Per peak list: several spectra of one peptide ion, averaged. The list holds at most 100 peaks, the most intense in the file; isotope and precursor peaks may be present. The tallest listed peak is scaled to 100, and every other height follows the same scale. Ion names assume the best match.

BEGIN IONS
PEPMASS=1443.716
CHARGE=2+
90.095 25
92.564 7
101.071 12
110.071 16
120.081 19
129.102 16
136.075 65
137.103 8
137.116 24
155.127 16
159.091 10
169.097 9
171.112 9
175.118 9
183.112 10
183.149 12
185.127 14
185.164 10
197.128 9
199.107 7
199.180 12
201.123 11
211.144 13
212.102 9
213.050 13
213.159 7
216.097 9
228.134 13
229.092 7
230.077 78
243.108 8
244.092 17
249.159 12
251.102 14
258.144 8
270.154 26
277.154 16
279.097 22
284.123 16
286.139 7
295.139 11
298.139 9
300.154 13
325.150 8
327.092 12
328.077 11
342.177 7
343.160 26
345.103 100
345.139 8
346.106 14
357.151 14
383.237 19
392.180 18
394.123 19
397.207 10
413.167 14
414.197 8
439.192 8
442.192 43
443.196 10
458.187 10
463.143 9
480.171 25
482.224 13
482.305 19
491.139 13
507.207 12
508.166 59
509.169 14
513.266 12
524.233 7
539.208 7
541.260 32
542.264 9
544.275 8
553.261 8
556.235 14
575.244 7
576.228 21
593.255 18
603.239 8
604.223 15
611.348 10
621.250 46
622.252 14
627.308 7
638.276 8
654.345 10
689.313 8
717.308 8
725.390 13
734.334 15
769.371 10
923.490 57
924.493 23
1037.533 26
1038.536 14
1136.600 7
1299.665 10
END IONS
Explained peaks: 155.127: y1 +K(+8), 270.154: y2 +D, 383.237: y3 +I, 482.305: y4 +V, 611.348: y5 +E, 725.390: y6 +N, 923.490: y8 +PT, 1037.533: y9 +N, 1136.600: y10 +V, 1299.665: y11 +Y, 230.077: b2 +ND, 345.103: b3 +D, 508.166: b4 +Y, 621.250: b5 +L, 734.334: b6 +I, 137.116: y1-H2O, 213.050: b2-NH3, 327.092: b3-H2O, 328.077: b3-NH3, 491.139: b4-NH3, 603.239: b5-H2O, 604.223: b5-NH3, 717.308: b6-NH3, 480.171: a4, 593.255: a5, 171.112: internal-AV, 185.164: internal-VI-CO, 199.107: internal-PT, 212.102: internal-NP, 213.159: internal-VI, 216.097: internal-TN, 228.134: internal-QV, 229.092: internal-NN, 243.108: internal-NQ, 244.092: internal-NE, 249.159: internal-YL-CO, 251.102: internal-DY-CO, 277.154: internal-YL, 279.097: internal-DY, 286.139: internal-DAV, 300.154: internal-LDA, 325.150: internal-NEV-H2O, 342.177: internal-NQV, 343.160: internal-NEV, 345.139: internal-TNE, 357.151: internal-NNQ, 392.180: internal-DYL, 394.123: internal-DDY, 442.192: internal-PTNE, 507.207: internal-DDYL, 541.260: internal-PTNEV, 654.345: internal-PTNEVI, 101.071: immonium Q, 136.075: immonium Y, 346.106: b3 M+1, 443.196: internal-PTNE M+1, 509.169: b4 M+1, 542.264: internal-PTNEV M+1, 622.252: b5 M+1, 924.493: y8 M+1, 1038.536: y9 M+1
Leading candidate: NDDYLILDAVNNQVYVNPTNEVIDK(+8)
P(correct): 99%
PTMs: a heavy SILAC label on K25
Calculated monoisotopic mass: 2885.4174 Da
Matched intensity: 73%
Bonds covered: 15 of 24
Order taken from the database: N1-D2, L7-V14, P18-T19

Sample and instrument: The sample was sourced from Escherichia coli. Method used for fragmentation: HCD.